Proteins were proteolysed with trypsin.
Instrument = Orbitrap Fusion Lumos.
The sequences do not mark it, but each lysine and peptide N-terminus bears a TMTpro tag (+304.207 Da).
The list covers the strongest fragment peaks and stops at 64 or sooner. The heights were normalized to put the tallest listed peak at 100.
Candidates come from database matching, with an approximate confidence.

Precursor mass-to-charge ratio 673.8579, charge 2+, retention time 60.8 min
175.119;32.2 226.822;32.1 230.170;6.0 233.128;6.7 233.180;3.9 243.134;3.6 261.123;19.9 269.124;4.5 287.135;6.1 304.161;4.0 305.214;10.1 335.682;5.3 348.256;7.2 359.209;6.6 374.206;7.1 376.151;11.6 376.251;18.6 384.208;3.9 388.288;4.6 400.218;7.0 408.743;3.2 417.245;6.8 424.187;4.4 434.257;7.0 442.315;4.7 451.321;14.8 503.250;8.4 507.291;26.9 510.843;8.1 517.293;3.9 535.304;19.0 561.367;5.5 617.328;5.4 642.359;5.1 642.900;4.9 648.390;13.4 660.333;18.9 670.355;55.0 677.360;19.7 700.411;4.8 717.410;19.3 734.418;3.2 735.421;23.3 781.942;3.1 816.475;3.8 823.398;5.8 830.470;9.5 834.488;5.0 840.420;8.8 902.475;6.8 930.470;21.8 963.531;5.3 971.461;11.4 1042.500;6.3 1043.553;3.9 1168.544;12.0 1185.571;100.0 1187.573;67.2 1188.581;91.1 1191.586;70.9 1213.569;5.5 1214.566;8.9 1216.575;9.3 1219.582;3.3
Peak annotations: 670.355 (b3); 175.119 (y1); 507.291 (b2); 930.470 (b5); 677.360 (y5); 660.333 (y5-NH3); 376.251 (b1); 971.461 (y7); 305.214 (tag ion); 840.420 (y6); 503.250 (internal-PYIE); 348.256 (a1); 374.206 (internal-PYI); 400.218 (y3-NH3); 902.475 (a5); 417.245 (y3); 287.135 (y2-NH3); 823.398 (y6-NH3); 642.359 (a3); 424.187 (internal-YPY); 304.161 (y2); 1043.553 (b6)
Candidate sequences:
* AMYPYIER, high, 99%
Modified residues: only the fixed ones
Molecular formula: C56[13C]7H96N12[15N]2O16S
Monoisotopic mass: 1345.7025 Da
Error: -0.9 ppm
Backbone bonds with an ion: 6 of 7
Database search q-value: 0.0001
Measured neutral mass: 1345.701 Da
Order taken from the database: P4-Y5
Another precursor seems to contribute: ETISVEAPYDYTHKK (4+), giving 451.321 (y1); 535.304 (b2); 648.390 (b3); 735.421 (b4); 834.488 (b5); 963.531 (b6)